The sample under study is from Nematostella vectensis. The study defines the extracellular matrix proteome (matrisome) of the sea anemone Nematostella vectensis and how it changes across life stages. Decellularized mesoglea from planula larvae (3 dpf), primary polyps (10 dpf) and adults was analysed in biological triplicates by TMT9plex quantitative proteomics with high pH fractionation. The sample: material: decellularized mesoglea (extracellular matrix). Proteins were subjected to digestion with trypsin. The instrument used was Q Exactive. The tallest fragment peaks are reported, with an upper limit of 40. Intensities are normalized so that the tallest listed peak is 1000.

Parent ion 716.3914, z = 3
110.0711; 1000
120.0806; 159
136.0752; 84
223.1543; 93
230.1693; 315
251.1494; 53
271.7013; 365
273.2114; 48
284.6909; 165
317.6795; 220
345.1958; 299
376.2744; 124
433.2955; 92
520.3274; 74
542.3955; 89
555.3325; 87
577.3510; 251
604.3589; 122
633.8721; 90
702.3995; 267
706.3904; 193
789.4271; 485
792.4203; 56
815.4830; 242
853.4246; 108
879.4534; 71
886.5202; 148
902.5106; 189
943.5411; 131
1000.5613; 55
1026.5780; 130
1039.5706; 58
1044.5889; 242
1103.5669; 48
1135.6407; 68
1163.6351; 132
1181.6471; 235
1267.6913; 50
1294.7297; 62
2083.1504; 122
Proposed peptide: [TMT6plex]-DPLFLAGTHIM[Oxidation]EGSGK[TMT6plex] [secure]
Theoretical neutral mass: 2146.1498 Da
Matched intensity: 76%
Bond coverage: 14 of 15
Protein's organism: Nematostella vectensis
Order taken from the database: P2-L3
Fragment annotation: imm H (110.0711) | y6-CH4SO (789.4271) | tag ion (230.1693) | b1 (345.1958) | b4 (702.3995) | y4 (577.3510) | b8 (1044.5889) | b5 (815.4830) | b9 (1181.6471) | y5 (706.3904) | y7-CH4SO (902.5106) | imm F (120.0806) | b6 (886.5202) | b9-H2O (1163.6351) | b7 (943.5411) | b8-H2O (1026.5780) | y1 (376.2744) | y6 (853.4246) | int HI-CO (223.1543) | y2 (433.2955) | b3 (555.3325) | y3 (520.3274) | b10 (1294.7297) | y8-CH4SO (1039.5706) | int HI (251.1494) | y8 (1103.5669)